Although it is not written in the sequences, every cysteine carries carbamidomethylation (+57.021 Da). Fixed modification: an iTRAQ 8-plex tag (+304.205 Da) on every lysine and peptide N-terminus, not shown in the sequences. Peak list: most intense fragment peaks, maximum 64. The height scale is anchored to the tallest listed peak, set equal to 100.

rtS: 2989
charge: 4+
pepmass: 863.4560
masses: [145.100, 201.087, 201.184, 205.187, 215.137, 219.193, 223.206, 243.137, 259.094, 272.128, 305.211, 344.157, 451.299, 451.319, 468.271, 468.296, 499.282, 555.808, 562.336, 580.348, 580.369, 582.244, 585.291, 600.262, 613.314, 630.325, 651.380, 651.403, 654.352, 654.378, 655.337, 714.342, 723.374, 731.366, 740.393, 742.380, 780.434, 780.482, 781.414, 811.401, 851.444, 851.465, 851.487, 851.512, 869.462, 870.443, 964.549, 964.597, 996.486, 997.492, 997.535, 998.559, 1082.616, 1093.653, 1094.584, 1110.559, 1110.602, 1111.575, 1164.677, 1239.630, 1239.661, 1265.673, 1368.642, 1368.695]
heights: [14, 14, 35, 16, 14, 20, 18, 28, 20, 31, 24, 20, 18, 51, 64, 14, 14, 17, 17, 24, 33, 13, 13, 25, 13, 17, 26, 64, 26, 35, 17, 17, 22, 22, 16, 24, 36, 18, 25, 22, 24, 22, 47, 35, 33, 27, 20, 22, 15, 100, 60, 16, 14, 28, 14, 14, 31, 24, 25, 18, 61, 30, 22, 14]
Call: YWSQQIEESTTVITSQTAEIAEAEK
ID confidence: 99%
Mods: only the fixed ones
Monoisotopic mass: 3449.7663 Da
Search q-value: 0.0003
Observed mass: 3449.795 Da
Assignments:
mz,ion
451.319,y1 +K
580.369,y2 +E
651.403,y3 +A
780.434,y4 +E
851.487,y5 +A
964.549,y6 +I
1265.673,y9 +TAE
998.559,y16^2
468.271,b1 +Y
654.352,b2 +W
869.462,b4 +SQ
997.492,b5 +Q
1110.602,b6 +I
1239.630,b7 +E
1368.695,b8 +E
723.374,b3-H2O
851.444,b4-H2O
344.157,int. SQQ
305.211,whole tag

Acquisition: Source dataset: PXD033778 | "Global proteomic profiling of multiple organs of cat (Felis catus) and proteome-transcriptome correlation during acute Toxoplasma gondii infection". This one is from Felis catus. Recorded for this sample: time: 7 days post-infection. Cleaved with trypsin. Tandem mass spectra were obtained on TripleTOF 5600.